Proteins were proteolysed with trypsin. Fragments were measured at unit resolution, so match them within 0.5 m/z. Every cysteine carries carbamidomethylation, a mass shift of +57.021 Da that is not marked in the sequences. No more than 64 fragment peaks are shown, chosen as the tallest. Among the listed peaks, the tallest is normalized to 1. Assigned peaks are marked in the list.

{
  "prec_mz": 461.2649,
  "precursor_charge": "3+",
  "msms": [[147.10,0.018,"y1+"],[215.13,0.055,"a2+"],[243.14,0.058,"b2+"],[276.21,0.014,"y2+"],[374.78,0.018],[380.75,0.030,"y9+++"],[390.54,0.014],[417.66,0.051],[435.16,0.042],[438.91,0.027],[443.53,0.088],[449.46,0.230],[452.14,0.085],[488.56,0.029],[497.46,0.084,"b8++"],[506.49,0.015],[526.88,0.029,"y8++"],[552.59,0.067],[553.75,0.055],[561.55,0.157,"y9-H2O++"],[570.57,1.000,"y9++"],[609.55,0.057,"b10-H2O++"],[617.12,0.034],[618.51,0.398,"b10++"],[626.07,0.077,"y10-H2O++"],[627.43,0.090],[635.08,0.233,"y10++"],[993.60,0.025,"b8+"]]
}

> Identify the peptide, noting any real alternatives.
LESKIREHLEK
Estimated probability: 99%

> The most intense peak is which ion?
The peak at m/z 570.57 belongs to y9++, i.e. the last 9 residues (SKIREHLEK), charge 2+.

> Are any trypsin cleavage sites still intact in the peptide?
Cleavage was missed after K4 and R6, for a total of 2.

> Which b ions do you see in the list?
b2, b8 and b10.